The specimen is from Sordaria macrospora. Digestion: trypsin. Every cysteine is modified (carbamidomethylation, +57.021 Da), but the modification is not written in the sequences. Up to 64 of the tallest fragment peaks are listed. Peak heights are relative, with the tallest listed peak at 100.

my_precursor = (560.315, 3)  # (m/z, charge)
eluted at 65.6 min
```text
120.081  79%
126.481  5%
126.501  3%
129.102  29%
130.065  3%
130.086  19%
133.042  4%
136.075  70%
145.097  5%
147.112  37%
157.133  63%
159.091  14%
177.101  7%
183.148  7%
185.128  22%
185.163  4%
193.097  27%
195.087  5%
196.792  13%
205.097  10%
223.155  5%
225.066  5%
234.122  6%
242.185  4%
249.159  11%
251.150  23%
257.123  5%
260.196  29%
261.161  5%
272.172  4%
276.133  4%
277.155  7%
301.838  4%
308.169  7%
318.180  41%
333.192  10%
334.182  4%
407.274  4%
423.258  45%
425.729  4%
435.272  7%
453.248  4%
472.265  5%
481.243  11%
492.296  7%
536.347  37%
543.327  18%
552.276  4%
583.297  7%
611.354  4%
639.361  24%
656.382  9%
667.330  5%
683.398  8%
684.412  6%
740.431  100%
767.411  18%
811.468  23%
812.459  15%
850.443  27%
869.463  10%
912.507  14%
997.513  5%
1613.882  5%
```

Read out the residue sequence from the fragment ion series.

The precursor's neutral mass is 1677.923 Da, given m/z 560.315 and charge 3+.

Beginning at water plus a proton (19.018), read the y ions from the C-terminus:
y1 147.112: +128.094 = K
y2 260.196: +113.084 = L/I
y3 423.258: +163.062 = Y
y4 536.347: +113.089 = L/I
y6 740.431: +204.084 = a gap that may be F + G (this step gives no order)
y7 811.468: +71.037 = A
y8 912.507: +101.039 = T
From the last y ion up to MH+: 766.42 = an open gap

Take a proton (1.007) as the start and read the b series from the N-terminus:
b2 185.128: +184.121 = a gap that may be A + L/I (this step gives no order)
b4 435.272: +250.144 = a gap that may be H + L/I (this step gives no order)
b5 492.296: +57.024 = G
b6 639.361: +147.065 = F
b7 767.411: +128.050 = Q

So far the sequence reads [184.121 Da][250.144 Da]GFQTA[204.084 Da]LYLK, with masses in place of the unread parts. Mass does not tell L from I, so L stands for either.

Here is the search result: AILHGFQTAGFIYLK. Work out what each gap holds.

AI weighs 184.121, for the gap of 184.121.
LH weighs 250.143, for the gap of 250.144.
GF weighs 204.090, for the gap of 204.084.
The peptide's calculated mass is 1677.924 Da.

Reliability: high, 99%
Assigned peaks:
y1 +K 147.112
y2 +L 260.196
y3 +Y 423.258
y4 +I 536.347
y6 +GF 740.431
y7 +A 811.468
y8 +T 912.507
b2 +AI 185.128
b4 +LH 435.272
b5 +G 492.296
b6 +F 639.361
b7 +Q 767.411
y1-18 129.102
y1-17 130.086
y2-18 242.185
b8-18 850.443
b8-18(2+) 425.729
a2 157.133
a4 407.274
GF-28 internal 177.101
HG internal 195.087
GF internal 205.097
LH-28 internal 223.155
IY-28 internal 249.159
LH internal 251.150
FI internal 261.161
FQ internal 276.133
IY internal 277.155
LHG internal 308.169
GFI internal 318.180
GFIY internal 481.243
imm(F) 120.081
imm(Y) 136.075